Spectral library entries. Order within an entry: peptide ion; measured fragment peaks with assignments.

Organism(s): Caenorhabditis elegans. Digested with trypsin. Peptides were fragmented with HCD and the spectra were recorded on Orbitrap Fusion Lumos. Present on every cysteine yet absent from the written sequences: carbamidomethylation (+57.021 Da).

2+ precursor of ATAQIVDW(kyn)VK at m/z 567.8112
120.081: 26.32%
129.103: 17.70% y1-H2O
130.087: 14.39% y1-NH3
136.076: 43.12%
145.098: 25.88% a2
147.113: 33.62% y1
155.082: 27.76% b2-H2O
173.093: 28.08% b2
175.120: 17.16%
178.245: 11.93%
185.166: 26.15% internal IV-CO
187.109: 14.06% internal VD-CO
197.130: 14.45%
200.104: 42.72% internal AQ
213.161: 14.00% internal IV
215.104: 15.58% internal VD
215.141: 13.23%
226.120: 27.98% b3-H2O
246.183: 15.97% y2
261.158: 20.85%
313.188: 14.49% internal AQI
372.190: 13.89% b4
381.178: 15.15%
405.181: 18.80% internal VDW(kyn)
436.259: 13.49% y3
437.249: 28.88% y7-H2O^2+
551.286: 46.83% y4
589.279: 16.59%
622.335: 32.71%
650.355: 94.43% y5
678.345: 12.51%
721.402: 20.95%
745.391: 15.71%
763.439: 100.00% y6
815.425: 12.99%
822.440: 21.28%
873.484: 11.90% y7-H2O
874.468: 52.59% y7-NH3
891.498: 35.86% y7
962.537: 52.20% y8
Conf.: 90%

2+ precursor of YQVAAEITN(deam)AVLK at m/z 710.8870
110.072: 8.38%
115.087: 8.81% internal AA-CO
120.081: 10.85%
129.102: 8.32% y1-H2O
136.076: 57.62% immonium Y
143.082: 12.25% internal AA
147.114: 10.01% y1
175.119: 13.11%
178.252: 9.47%
181.098: 25.73%
260.198: 9.18% y2
275.104: 23.97% b2-NH3
292.131: 100.00% b2
329.147: 8.25%
391.199: 22.58% b3
430.309: 16.96% y4
533.307: 14.23%
620.353: 11.70% y12-H2O^2+
646.375: 19.82% y6
648.338: 10.18%
649.332: 7.99%
700.358: 9.17%
759.462: 12.04% y7
771.396: 15.34%
793.398: 9.08%
829.443: 18.40%
844.928: 9.75%
888.506: 21.68% y8
903.487: 8.59%
951.509: 8.01%
952.499: 9.78%
959.541: 43.29% y9
994.508: 8.08%
1030.581: 67.19% y10
1121.592: 18.14%
1122.595: 23.77%
1129.653: 67.72% y11
1234.688: 8.97%
1235.672: 8.98%
1240.675: 8.84% y12-NH3
Conf.: 98%

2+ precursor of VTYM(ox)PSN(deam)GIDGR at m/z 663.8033
136.076: 10.24% immonium Y
173.129: 3.75% a2
175.119: 4.54% y1
178.248: 4.48%
183.113: 3.29% b2-H2O
201.124: 3.01% b2
202.083: 11.02%
230.082: 16.66%
232.141: 13.57% y2
311.106: 9.32% internal YM(ox)
328.125: 3.14%
329.107: 3.32%
346.178: 20.01% b3-H2O
364.187: 7.54% b3
408.695: 3.56% y8^2+
412.154: 3.64% internal TYM(ox)
422.141: 4.75%
482.216: 5.61% y9^2+
508.290: 6.57%
511.223: 5.95% b4
517.276: 17.77% y5
623.312: 6.81%
631.807: 9.74% prec-CH4SO^2+
632.303: 14.90% y6
719.334: 5.31% y7
752.360: 5.68%
798.375: 3.38% y8-H2O
816.387: 100.00% y8
863.389: 3.22%
864.398: 4.06%
881.407: 22.08%
899.426: 3.51% y9-CH4SO
963.428: 7.13% y9
980.455: 2.93% b9
981.477: 5.31%
1037.502: 7.79%
1062.482: 3.57% y10-CH4SO
1124.531: 6.93%
1125.527: 10.49%
1126.500: 7.06% y10
Conf.: 99%

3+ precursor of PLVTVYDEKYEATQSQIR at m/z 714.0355
129.102: 19.77%
136.076: 42.31% immonium Y
147.113: 14.85%
148.072: 14.56%
175.120: 16.63% y1
178.235: 23.41%
178.252: 22.27%
183.150: 75.88% a2
199.181: 26.08%
201.124: 16.64% internal VT
211.145: 100.00% b2
235.109: 19.75%
247.110: 18.53%
265.121: 40.72%
310.216: 26.96% b3
355.239: 16.97%
390.132: 19.38%
411.262: 19.04% b4
591.788: 28.24%
627.760: 16.73%
652.321: 21.44%
672.362: 82.52%
732.405: 28.73% y6
787.398: 29.42%
803.441: 50.51% y7
815.894: 65.51% y13^2+
865.421: 20.80% y14^2+
915.956: 47.19% y15^2+
917.443: 41.40%
932.484: 60.03% y8
943.478: 48.51%
965.490: 65.35% y16^2+
966.004: 32.30%
1022.039: 21.97% y17^2+
1030.509: 15.60%
1072.507: 30.01%
1073.534: 20.80%
1095.551: 99.53% y9
1183.570: 18.31%
1223.644: 26.61% y10
Conf.: 99%

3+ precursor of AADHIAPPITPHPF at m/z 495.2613
110.071: 6.23% immonium H
129.102: 5.69%
133.061: 8.11%
201.123: 6.31%
223.107: 5.42%
235.119: 32.84% internal PH
244.093: 20.81%
245.187: 7.42%
251.103: 7.52%
263.139: 31.79% y2
276.150: 9.59%
290.148: 8.31% b6^2+
303.157: 11.44%
336.168: 14.75% internal TPH
338.675: 57.08% b7^2+
351.683: 6.51%
364.178: 6.42%
367.173: 6.06% a4
382.188: 12.72% y3-H2O
387.202: 12.84% b8^2+
395.167: 13.24% b4
400.199: 23.07% y3
401.290: 5.39%
424.150: 7.17%
453.247: 6.57% y8^2+
466.207: 7.25%
480.259: 6.32% a5
490.094: 5.76%
497.251: 20.03% y4
508.253: 24.19% b5
551.299: 5.86%
579.289: 100.00% b6
589.276: 6.27%
598.299: 16.46% y5
646.353: 16.31%
676.343: 42.09% b7
711.382: 8.78% y6
745.426: 19.10%
808.434: 25.81% y7
876.453: 6.05%
Conf.: 99%